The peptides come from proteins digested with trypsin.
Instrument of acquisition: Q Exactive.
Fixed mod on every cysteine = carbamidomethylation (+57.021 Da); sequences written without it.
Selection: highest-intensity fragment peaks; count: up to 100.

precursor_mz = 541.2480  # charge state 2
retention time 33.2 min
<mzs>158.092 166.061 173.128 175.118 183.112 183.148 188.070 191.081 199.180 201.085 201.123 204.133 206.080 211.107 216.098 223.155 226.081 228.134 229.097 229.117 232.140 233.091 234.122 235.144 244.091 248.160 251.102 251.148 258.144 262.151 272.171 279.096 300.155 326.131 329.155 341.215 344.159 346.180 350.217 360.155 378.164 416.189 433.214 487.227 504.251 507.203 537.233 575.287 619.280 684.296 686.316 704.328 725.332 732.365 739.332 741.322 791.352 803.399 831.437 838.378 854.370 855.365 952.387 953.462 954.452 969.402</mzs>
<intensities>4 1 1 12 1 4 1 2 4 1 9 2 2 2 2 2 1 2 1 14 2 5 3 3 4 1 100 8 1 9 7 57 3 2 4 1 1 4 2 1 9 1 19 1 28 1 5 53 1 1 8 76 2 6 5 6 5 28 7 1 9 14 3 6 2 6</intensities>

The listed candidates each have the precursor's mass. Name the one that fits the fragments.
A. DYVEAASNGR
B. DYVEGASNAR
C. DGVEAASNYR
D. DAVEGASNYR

Final answer: A, DYVEAASNGR.

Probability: 99%
Peak labels: 175.12: y1, 232.14: y2, 346.18: y3, 433.21: y4, 504.25: y5, 575.29: y6, 704.33: y7, 803.40: y8, 279.10: b2, 378.16: b3, 507.20: b4, 158.09: y1-NH3, 329.16: y3-NH3, 416.19: y4-NH3, 487.23: y5-NH3, 686.32: y7-H2O, 344.16: y7-NH3++, 360.16: b3-H2O, 251.10: a2, 201.09: internal-EA, 201.12: internal-VE-CO, 211.11: internal-VE-H2O, 229.12: internal-VE, 300.16: internal-VEA